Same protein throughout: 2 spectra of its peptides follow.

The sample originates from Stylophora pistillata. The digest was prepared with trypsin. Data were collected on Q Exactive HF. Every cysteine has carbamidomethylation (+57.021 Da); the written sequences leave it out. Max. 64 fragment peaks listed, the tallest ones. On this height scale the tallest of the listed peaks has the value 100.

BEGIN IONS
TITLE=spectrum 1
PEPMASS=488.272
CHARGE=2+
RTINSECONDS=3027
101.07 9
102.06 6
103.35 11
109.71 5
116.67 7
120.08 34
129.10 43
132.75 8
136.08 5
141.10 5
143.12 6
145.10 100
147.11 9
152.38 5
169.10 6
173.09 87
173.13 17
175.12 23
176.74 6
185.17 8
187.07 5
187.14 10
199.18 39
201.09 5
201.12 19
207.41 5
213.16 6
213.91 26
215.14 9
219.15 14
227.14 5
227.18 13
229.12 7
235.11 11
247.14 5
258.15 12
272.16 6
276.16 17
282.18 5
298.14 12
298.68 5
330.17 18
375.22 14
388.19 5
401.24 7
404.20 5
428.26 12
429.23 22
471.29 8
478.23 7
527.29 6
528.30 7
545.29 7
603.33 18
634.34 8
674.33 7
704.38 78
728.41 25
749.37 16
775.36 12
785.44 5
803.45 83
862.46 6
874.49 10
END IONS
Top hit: TAVTDLVQ[Deamidated]K - 0.99
Matched peaks: y1+ (147.11) | y2+ (276.16) | y3+ (375.22) | y5+ (603.33) | y6+ (704.38) | y7+ (803.45) | y8+ (874.49) | b2+ (173.09) | b3+ (272.16) | y1-H2O+ (129.10) | y2-H2O+ (258.15) | y7-H2O+ (785.44) | y8-NH3++ (429.23) | a2+ (145.10) | VT-CO internal (173.13) | LV-CO internal (185.17) | VT internal (201.12) | LV internal (213.16) | DL internal (229.12) | TDL internal (330.17)

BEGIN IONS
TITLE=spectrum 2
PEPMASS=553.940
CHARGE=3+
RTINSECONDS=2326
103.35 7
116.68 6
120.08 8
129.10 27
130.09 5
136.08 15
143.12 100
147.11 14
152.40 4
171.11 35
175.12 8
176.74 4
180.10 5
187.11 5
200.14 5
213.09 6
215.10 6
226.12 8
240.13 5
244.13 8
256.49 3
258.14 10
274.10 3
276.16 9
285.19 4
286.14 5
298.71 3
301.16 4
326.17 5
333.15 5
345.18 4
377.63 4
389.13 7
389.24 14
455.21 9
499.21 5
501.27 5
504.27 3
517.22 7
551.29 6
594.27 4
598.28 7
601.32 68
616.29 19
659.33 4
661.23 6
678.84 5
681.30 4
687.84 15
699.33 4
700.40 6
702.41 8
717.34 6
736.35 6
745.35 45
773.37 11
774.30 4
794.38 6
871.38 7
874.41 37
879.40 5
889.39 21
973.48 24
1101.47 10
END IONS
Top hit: AVN[Deamidated]GTDKVTGDPDLEK - 0.99
Matched peaks: y1+ (147.11) | y2+ (276.16) | y3+ (389.24) | y4+ (504.27) | y5+ (601.32) | y5++ (301.16) | y7+ (773.37) | y8+ (874.41) | y9+ (973.48) | y10++ (551.29) | y12++ (659.33) | y13++ (687.84) | y14++ (745.35) | b2+ (171.11) | b3+ (286.14) | y1-H2O+ (129.10) | y1-NH3+ (130.09) | y13-H2O++ (678.84) | y14-H2O++ (736.35) | a2+ (143.12) | a3+ (258.14) | VN[Deamidated]-CO internal (187.11) | DP internal (213.09) | VN[Deamidated] internal (215.10) | DK internal (244.13) | N[Deamidated]GT internal (274.10) | PDL internal (326.17) | TDK internal (345.18) | N[Deamidated]GTD internal (389.13) | PDLE internal (455.21)

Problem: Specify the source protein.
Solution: Collagen alpha-6(VI) chain (COL6A6, A0A2B4SLF6).